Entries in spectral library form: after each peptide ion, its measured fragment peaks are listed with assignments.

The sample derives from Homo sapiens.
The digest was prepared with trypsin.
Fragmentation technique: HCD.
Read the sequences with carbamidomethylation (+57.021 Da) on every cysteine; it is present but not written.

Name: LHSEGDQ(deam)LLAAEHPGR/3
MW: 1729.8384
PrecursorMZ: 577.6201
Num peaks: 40
101.071 18
102.055 15 imm. E
110.072 60 imm. H
120.081 10
129.102 20
130.086 9
136.076 46
147.113 21
166.061 32
175.119 17 y1
189.087 10 int(SE-CO)
217.082 19 int(SE)
223.155 20 a2
233.630 10 y4^2
234.123 25
247.108 25
251.150 69 b2
258.145 10
265.118 18
275.102 11
308.172 18
329.193 63 y3
333.669 14 y6^2
369.188 18 y7^2
403.161 16
425.730 12 y8^2
466.252 43 y4
539.925 14 y15^3
559.271 22
595.295 33 y5
619.320 32
666.332 61 y6
735.373 10
737.369 100 y7
740.855 21 y14^2
750.306 11 b7-H2O
768.316 59 b7
850.453 38 y8
863.388 10 b8-H2O
881.401 51 b8
Chance of being right: 99%

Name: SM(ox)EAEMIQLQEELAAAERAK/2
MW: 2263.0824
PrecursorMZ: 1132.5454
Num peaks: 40
154.049 7
235.075 25 b2
300.120 7 b3-CH4SO
330.131 11 int(EAE)
364.117 40 b3
374.254 10 y3
383.159 11
435.155 35 b4
503.295 9 y4
546.214 9
564.197 49 b5
574.329 19 y5
619.247 12
631.246 9
645.368 28 y6
659.311 8
695.240 34 b6
716.402 27 y7
808.319 16 b7
829.480 15 y8
936.405 12
958.522 19 y9
1031.496 7
1049.497 9
1087.568 35 y10
1088.602 10
1100.545 23 parent-CH4SO^2
1198.643 10
1215.631 56 y11
1306.621 8
1310.752 7
1328.721 62 y12
1439.818 8
1440.822 9
1456.782 100 y13
1569.860 52 y14
1700.899 31 y15
1701.988 17
1829.973 18 y16
1831.025 9
Chance of being right: 99%